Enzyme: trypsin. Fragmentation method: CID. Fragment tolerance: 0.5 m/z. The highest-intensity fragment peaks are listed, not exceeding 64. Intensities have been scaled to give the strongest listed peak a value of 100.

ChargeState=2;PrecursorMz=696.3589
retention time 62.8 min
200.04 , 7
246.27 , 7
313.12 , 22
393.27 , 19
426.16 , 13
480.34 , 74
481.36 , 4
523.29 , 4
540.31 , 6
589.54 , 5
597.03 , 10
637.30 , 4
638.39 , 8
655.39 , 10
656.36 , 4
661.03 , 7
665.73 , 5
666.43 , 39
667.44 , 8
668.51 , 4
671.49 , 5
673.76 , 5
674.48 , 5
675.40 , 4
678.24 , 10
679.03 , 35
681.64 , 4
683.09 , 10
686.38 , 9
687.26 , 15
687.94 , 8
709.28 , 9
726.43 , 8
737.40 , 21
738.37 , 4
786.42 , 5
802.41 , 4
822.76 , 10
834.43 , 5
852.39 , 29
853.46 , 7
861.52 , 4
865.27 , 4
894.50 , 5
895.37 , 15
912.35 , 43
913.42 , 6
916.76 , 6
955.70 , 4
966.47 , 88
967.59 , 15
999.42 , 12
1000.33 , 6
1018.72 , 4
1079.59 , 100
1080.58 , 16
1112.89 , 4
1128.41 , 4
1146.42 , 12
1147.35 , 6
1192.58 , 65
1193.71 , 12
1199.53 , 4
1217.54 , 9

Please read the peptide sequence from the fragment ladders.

The precursor appears at m/z 696.3589 with charge 2+; its neutral mass is 1390.703 Da.

The y-ion series, read from the C-terminus, with a start of 19.018 (water plus a proton):
y2 246.27: +227.25 = a gap that may be A + R, or K/Q + V, or L/I + N (this step gives no order)
y3 393.27: +147.00 = F
y4 480.34: +87.07 = S
y5 666.43: +186.09 = W
y6 737.40: +70.97 = A
y7 852.39: +114.99 = D
y8 966.47: +114.08 = N
y9 1079.59: +113.12 = L/I
y10 1192.58: +112.99 = L/I
Subtract the last y ion from the whole peptide (MH+): 199.13 = a gap that may be A + K/Q (this step gives no order)

Reading from the N-terminal end, the b series starts at a proton (1.007):
b2 200.04: +199.03 = a gap that may be A + K/Q (this step gives no order)
b3 313.12: +113.08 = L/I
b4 426.16: +113.04 = L/I
b5 540.31: +114.15 = N
b6 655.39: +115.08 = D
b7 726.43: +71.04 = A
b8 912.35: +185.92 = W
b9 999.42: +87.07 = S
b10 1146.42: +147.00 = F
b11 1217.54: +71.12 = A
Final b -> MH+ less water: 156.16 = R

These singly charged ions give only part of the sequence: <gap 199.03>LLNDAWSFAR. Mass does not tell L from I, so L stands for either.

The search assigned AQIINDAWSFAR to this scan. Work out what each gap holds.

Gap 199.03 -> AQ (199.096)
The whole peptide comes to 1390.699 Da, against 1390.703 measured.

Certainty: 99%
Annotated peaks: 1079.59 [y9], 966.47 [y8], 480.34 [y4], 1192.58 [y10], 912.35 [b8], 666.43 [y5], 852.39 [y7], 313.12 [b3], 737.40 [y6], 393.27 [y3], 1080.58 [y9 isotope], 967.59 [y8 isotope], 895.37 [b8-17], 687.26 [precursor-18(2+)], 426.16 [b4], 1193.71 [y10 isotope], 999.42 [b9], 1146.42 [b10], 597.03 [y10(2+)], 655.39 [b6], 1217.54 [b11], 709.28 [b7-17], 726.43 [b7], 638.39 [b6-17], 667.44 [y5 isotope], 853.46 [y7 isotope], 246.27 [y2], 200.04 [b2], 661.03 [y11(2+)], 540.31 [b5], 913.42 [b8 isotope], 1147.35 [b10 isotope], 1000.33 [b9 isotope], 834.43 [y7-18], 894.50 [b8-18], 738.37 [y6 isotope], 1128.41 [b10-18], 1199.53 [b11-18], 637.30 [b6-18], 656.36 [b6 isotope], 481.36 [y4 isotope], 523.29 [b5-17]